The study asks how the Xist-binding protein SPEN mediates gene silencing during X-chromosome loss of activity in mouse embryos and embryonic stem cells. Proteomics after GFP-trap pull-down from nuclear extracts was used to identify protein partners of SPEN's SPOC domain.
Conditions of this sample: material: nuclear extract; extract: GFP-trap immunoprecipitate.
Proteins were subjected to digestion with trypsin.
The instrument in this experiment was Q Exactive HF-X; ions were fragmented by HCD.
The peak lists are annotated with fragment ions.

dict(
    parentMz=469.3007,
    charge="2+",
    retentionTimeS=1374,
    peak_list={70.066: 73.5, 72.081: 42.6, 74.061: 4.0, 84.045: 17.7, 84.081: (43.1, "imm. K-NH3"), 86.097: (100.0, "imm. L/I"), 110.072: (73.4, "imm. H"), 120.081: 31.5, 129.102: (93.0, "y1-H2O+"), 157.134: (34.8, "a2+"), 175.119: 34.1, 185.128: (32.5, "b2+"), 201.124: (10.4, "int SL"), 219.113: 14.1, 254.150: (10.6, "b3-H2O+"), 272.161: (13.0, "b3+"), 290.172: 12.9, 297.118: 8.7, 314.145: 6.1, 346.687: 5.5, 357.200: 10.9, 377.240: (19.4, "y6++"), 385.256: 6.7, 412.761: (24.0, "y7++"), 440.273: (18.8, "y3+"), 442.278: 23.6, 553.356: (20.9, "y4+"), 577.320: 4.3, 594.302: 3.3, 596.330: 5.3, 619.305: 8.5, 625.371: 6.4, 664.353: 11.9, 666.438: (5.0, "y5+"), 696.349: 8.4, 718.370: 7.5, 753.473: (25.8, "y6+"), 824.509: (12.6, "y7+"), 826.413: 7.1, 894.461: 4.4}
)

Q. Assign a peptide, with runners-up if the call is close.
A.
- IASLLHRK, 99%
Likely co-fragmented peptide: QGQPVMVSGVHHK, 3+, precursor 468.58. Ions: b3+ 314.145, y5+ 577.320, y6+ 664.353, y8+ 894.461